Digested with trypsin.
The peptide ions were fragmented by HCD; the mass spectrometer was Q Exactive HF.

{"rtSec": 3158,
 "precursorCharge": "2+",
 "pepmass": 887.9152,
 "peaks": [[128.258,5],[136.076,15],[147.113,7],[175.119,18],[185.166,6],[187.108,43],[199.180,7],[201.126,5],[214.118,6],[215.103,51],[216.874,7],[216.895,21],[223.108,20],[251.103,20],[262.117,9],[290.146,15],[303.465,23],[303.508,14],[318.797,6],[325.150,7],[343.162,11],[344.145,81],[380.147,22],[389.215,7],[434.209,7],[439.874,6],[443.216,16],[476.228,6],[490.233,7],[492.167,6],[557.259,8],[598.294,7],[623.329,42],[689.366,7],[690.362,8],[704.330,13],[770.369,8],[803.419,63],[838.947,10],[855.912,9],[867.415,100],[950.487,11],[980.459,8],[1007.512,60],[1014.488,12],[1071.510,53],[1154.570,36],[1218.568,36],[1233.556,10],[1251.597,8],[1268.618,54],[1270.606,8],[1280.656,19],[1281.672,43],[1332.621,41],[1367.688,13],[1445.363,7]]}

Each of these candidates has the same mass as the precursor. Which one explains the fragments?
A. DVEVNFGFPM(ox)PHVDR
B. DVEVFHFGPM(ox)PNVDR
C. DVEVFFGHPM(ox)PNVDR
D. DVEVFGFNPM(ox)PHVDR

Option A.

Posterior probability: 99%
Fragment matches:
- 867.415: y7
- 344.145: b3
- 803.419: y7-64
- 1007.512: y9-64
- 1268.618: y11-64
- 1071.510: y9
- 215.103: b2
- 187.108: a2
- 623.329: y5
- 1332.621: y11
- 1218.568: y10
- 175.119: y1
- 443.216: b4
- 290.146: y2
- 704.330: b6
- 1367.688: y12-64
- 1014.488: y8
- 343.162: internal EVN
- 950.487: y8-64
- 262.117: internal NF
- 557.259: b5
- 770.369: y6
- 389.215: y3
- 434.209: y7^2+
- 490.233: internal EVNF
- 325.150: internal EVN-18
- 214.118: internal VN